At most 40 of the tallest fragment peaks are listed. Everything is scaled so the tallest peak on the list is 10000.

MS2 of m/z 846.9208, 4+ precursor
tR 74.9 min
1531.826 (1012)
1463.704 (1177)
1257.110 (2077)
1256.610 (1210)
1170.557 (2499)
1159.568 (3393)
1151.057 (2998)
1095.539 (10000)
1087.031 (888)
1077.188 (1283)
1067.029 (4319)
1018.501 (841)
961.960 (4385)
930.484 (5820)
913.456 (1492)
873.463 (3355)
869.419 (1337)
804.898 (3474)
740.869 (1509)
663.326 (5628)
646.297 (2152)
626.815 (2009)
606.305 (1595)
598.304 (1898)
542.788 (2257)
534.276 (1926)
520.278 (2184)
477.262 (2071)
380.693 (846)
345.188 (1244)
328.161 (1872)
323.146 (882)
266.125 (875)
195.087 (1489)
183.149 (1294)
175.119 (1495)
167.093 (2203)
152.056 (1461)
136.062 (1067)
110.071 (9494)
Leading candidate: [TMTpro]-GDEGPIGHQGPIGQEGAPGRP[Oxidation]GSPGLP[Oxidation]GMP[Oxidation]GR (confidence 0.60); alternatively [TMTpro]-GDEGPIGHQGPIGQEGAPGRP[Oxidation]GSPGLPGM[Oxidation]P[Oxidation]GR (confidence 0.05); alternatively something else (confidence 0.35)
Positional isomers that this scan does not fully resolve.
Annotation for the leading candidate:
110.07,H immonium
167.09,int. GH-CO
175.12,y1
195.09,int. GH
266.13,int. HQ
323.15,int. GHQ
328.16,y3-NH3
345.19,y3
477.26,b2
534.28,b8^2+
598.30,b9^2+
606.31,b3
626.82,b10^2+
646.30,y6
663.33,b4
740.87,y15^2+
804.90,y17^2+
869.42,y18^2+
873.46,b6
913.46,y9
930.48,b7
961.96,y20^2+
1018.50,y21^2+
1067.03,y22^2+
1087.03,y23-NH3^2+
1095.54,y23^2+
1151.06,y24-NH3^2+
1159.57,y24^2+
1170.56,y12
1256.61,y26^2+
1257.11,y26^2+ 13C
1463.70,y15-NH3

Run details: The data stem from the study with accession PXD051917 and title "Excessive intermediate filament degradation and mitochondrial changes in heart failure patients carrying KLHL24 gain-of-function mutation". The sample was sourced from Homo sapiens. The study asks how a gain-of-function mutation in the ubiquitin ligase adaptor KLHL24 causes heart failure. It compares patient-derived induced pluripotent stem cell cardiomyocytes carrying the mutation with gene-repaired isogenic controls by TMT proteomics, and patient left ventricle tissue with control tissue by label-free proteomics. Digestion enzyme: trypsin. Instrument: Orbitrap Exploris 480 (fragmentation by HCD).